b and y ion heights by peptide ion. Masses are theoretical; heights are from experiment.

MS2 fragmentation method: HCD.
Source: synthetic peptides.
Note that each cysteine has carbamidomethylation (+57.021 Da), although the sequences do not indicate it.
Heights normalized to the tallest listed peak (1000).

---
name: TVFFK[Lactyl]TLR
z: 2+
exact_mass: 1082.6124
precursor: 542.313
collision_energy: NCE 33
ms2:
- {mass_to_charge: 175.119, intensity: 613, ann: "y1"}
- {mass_to_charge: 201.123, intensity: 463, ann: "b2"}
- {mass_to_charge: 288.203, intensity: 111, ann: "y2"}
- {mass_to_charge: 348.192, intensity: 94, ann: "b3"}
- {mass_to_charge: 389.251, intensity: 110, ann: "y3"}
- {mass_to_charge: 589.367, intensity: 198, ann: "y4"}
- {mass_to_charge: 736.435, intensity: 290, ann: "y5"}
- {mass_to_charge: 883.504, intensity: 1000, ann: "y6"}

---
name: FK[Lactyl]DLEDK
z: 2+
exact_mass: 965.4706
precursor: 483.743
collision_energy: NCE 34
ms2:
- {mass_to_charge: 147.113, intensity: 619, ann: "y1"}
- {mass_to_charge: 262.140, intensity: 812, ann: "y2"}
- {mass_to_charge: 348.192, intensity: 284, ann: "b2"}
- {mass_to_charge: 391.182, intensity: 253, ann: "y3"}
- {mass_to_charge: 410.208, intensity: 62, ann: "y6++"}
- {mass_to_charge: 463.219, intensity: 429, ann: "b3"}
- {mass_to_charge: 504.266, intensity: 379, ann: "y4"}
- {mass_to_charge: 576.303, intensity: 52, ann: "b4"}
- {mass_to_charge: 619.293, intensity: 1000, ann: "y5"}
- {mass_to_charge: 705.345, intensity: 24, ann: "b5"}
- {mass_to_charge: 819.409, intensity: 765, ann: "y6"}

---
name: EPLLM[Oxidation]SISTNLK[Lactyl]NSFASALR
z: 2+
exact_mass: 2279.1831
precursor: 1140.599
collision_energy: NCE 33
ms2:
- {mass_to_charge: 175.119, intensity: 604, ann: "y1"}
- {mass_to_charge: 227.103, intensity: 146, ann: "b2"}
- {mass_to_charge: 288.203, intensity: 165, ann: "y2"}
- {mass_to_charge: 340.187, intensity: 210, ann: "b3"}
- {mass_to_charge: 359.240, intensity: 184, ann: "y3"}
- {mass_to_charge: 446.272, intensity: 261, ann: "y4"}
- {mass_to_charge: 453.271, intensity: 107, ann: "b4"}
- {mass_to_charge: 517.309, intensity: 282, ann: "y5"}
- {mass_to_charge: 600.306, intensity: 90, ann: "b5"}
- {mass_to_charge: 664.378, intensity: 116, ann: "y6"}
- {mass_to_charge: 687.338, intensity: 54, ann: "b6"}
- {mass_to_charge: 751.410, intensity: 239, ann: "y7"}
- {mass_to_charge: 765.398, intensity: 53, ann: "b13++"}
- {mass_to_charge: 865.453, intensity: 486, ann: "y8"}
- {mass_to_charge: 1065.569, intensity: 412, ann: "y9"}
- {mass_to_charge: 1178.653, intensity: 212, ann: "y10"}
- {mass_to_charge: 1292.696, intensity: 341, ann: "y11"}
- {mass_to_charge: 1393.743, intensity: 298, ann: "y12"}
- {mass_to_charge: 1480.775, intensity: 1000, ann: "y13"}
- {mass_to_charge: 1593.859, intensity: 201, ann: "y14"}
- {mass_to_charge: 1680.891, intensity: 342, ann: "y15"}

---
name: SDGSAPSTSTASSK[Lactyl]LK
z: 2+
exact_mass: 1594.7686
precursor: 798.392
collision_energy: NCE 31
ms2:
- {mass_to_charge: 147.113, intensity: 91, ann: "y1"}
- {mass_to_charge: 203.066, intensity: 139, ann: "b2"}
- {mass_to_charge: 260.088, intensity: 140, ann: "b3"}
- {mass_to_charge: 260.197, intensity: 68, ann: "y2"}
- {mass_to_charge: 347.120, intensity: 116, ann: "b4"}
- {mass_to_charge: 418.157, intensity: 159, ann: "b5"}
- {mass_to_charge: 447.251, intensity: 2, ann: "y8++"}
- {mass_to_charge: 460.313, intensity: 60, ann: "y3"}
- {mass_to_charge: 497.774, intensity: 2, ann: "y9++"}
- {mass_to_charge: 515.210, intensity: 7, ann: "b6"}
- {mass_to_charge: 541.290, intensity: 9, ann: "y10++"}
- {mass_to_charge: 547.345, intensity: 93, ann: "y4"}
- {mass_to_charge: 589.817, intensity: 435, ann: "y11++"}
- {mass_to_charge: 602.242, intensity: 3, ann: "b7"}
- {mass_to_charge: 625.335, intensity: 69, ann: "y12++"}
- {mass_to_charge: 634.377, intensity: 146, ann: "y5"}
- {mass_to_charge: 697.362, intensity: 1, ann: "y14++"}
- {mass_to_charge: 703.289, intensity: 4, ann: "b8"}
- {mass_to_charge: 705.414, intensity: 126, ann: "y6"}
- {mass_to_charge: 725.339, intensity: 10, ann: "b15++"}
- {mass_to_charge: 806.462, intensity: 98, ann: "y7"}
- {mass_to_charge: 891.369, intensity: 3, ann: "b10"}
- {mass_to_charge: 893.494, intensity: 167, ann: "y8"}
- {mass_to_charge: 994.542, intensity: 179, ann: "y9"}
- {mass_to_charge: 1081.573, intensity: 180, ann: "y10"}
- {mass_to_charge: 1178.626, intensity: 1000, ann: "y11"}
- {mass_to_charge: 1249.663, intensity: 58, ann: "y12"}
- {mass_to_charge: 1336.695, intensity: 17, ann: "y13"}
- {mass_to_charge: 1393.717, intensity: 8, ann: "y14"}

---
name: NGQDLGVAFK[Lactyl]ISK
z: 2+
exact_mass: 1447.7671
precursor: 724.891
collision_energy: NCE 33
ms2:
- {mass_to_charge: 147.113, intensity: 729, ann: "y1"}
- {mass_to_charge: 172.072, intensity: 343, ann: "b2"}
- {mass_to_charge: 234.145, intensity: 1000, ann: "y2"}
- {mass_to_charge: 300.130, intensity: 489, ann: "b3"}
- {mass_to_charge: 347.229, intensity: 864, ann: "y3"}
- {mass_to_charge: 383.229, intensity: 106, ann: "y6++"}
- {mass_to_charge: 415.157, intensity: 397, ann: "b4"}
- {mass_to_charge: 461.274, intensity: 88, ann: "y8++"}
- {mass_to_charge: 547.345, intensity: 324, ann: "y4"}
- {mass_to_charge: 694.413, intensity: 366, ann: "y5"}
- {mass_to_charge: 765.451, intensity: 735, ann: "y6"}
- {mass_to_charge: 864.519, intensity: 170, ann: "y7"}
- {mass_to_charge: 921.540, intensity: 694, ann: "y8"}
- {mass_to_charge: 1034.625, intensity: 199, ann: "y9"}
- {mass_to_charge: 1149.651, intensity: 175, ann: "y10"}

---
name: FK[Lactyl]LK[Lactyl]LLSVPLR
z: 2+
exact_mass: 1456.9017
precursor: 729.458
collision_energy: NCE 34
ms2:
- {mass_to_charge: 175.119, intensity: 163, ann: "y1"}
- {mass_to_charge: 288.203, intensity: 30, ann: "y2"}
- {mass_to_charge: 348.192, intensity: 606, ann: "b2"}
- {mass_to_charge: 385.256, intensity: 357, ann: "y3"}
- {mass_to_charge: 461.276, intensity: 260, ann: "b3"}
- {mass_to_charge: 484.324, intensity: 92, ann: "y4"}
- {mass_to_charge: 571.356, intensity: 360, ann: "y5"}
- {mass_to_charge: 661.392, intensity: 104, ann: "b4"}
- {mass_to_charge: 684.440, intensity: 458, ann: "y6"}
- {mass_to_charge: 774.476, intensity: 37, ann: "b5"}
- {mass_to_charge: 797.524, intensity: 659, ann: "y7"}
- {mass_to_charge: 997.640, intensity: 676, ann: "y8"}
- {mass_to_charge: 1110.724, intensity: 1000, ann: "y9"}
- {mass_to_charge: 1310.841, intensity: 19, ann: "y10"}

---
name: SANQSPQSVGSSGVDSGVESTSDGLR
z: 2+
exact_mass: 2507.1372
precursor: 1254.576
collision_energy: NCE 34
ms2:
- {mass_to_charge: 175.119, intensity: 254, ann: "y1"}
- {mass_to_charge: 345.224, intensity: 803, ann: "y3"}
- {mass_to_charge: 488.210, intensity: 282, ann: "b5"}
- {mass_to_charge: 735.363, intensity: 194, ann: "y7"}
- {mass_to_charge: 864.406, intensity: 334, ann: "y8"}
- {mass_to_charge: 1010.975, intensity: 172, ann: "y21++"}
- {mass_to_charge: 1107.528, intensity: 844, ann: "y11"}
- {mass_to_charge: 1222.555, intensity: 273, ann: "y12"}
- {mass_to_charge: 1378.645, intensity: 514, ann: "y14"}
- {mass_to_charge: 1552.708, intensity: 301, ann: "y16"}
- {mass_to_charge: 1609.730, intensity: 1000, ann: "y17"}
- {mass_to_charge: 1795.830, intensity: 323, ann: "y19"}